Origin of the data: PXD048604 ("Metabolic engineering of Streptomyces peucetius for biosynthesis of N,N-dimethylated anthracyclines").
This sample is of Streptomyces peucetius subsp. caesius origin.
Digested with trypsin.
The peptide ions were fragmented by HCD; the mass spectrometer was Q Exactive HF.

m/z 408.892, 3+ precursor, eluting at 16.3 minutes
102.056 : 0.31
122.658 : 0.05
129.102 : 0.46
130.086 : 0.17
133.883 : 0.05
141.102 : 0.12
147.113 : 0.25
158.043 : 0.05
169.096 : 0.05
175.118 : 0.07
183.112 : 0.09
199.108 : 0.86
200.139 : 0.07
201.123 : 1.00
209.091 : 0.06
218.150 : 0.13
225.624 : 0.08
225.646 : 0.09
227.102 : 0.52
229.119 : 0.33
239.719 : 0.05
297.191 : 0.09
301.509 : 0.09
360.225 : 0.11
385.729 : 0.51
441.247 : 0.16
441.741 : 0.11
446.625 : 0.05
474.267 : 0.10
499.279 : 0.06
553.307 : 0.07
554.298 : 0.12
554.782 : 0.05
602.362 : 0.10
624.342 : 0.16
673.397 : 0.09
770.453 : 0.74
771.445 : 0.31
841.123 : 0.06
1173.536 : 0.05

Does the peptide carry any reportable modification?
No.

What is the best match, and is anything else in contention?
VEPEPAKNAAAK [99%]

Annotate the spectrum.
{"201.123": "a2", "199.108": "EP-CO internal", "770.453": "y8", "227.102": "EP internal", "385.729": "y8^2", "129.102": "y1-H2O", "229.119": "b2", "102.056": "immonium E", "147.113": "y1", "130.086": "y1-NH3", "441.247": "y9-H2O^2", "218.150": "y2", "554.298": "y11-H2O^2", "141.102": "PA-CO internal", "441.741": "y9-NH3^2", "360.225": "y4", "602.362": "y6", "474.267": "y5", "297.191": "PAK internal", "673.397": "y7", "200.139": "y2-H2O", "553.307": "PAKNAA internal", "209.091": "EP-H2O internal", "554.782": "y11-NH3^2", "169.096": "PA internal"}

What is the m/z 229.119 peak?
The ion at m/z 229.119 is b2, corresponding to the first 2 residues (VE), charge 1+.

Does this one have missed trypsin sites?
Cleavage was missed after K7, for a total of 1.

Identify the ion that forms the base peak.
m/z 201.123, ion a2, the first 2 residues (VE), charge 1+, minus CO.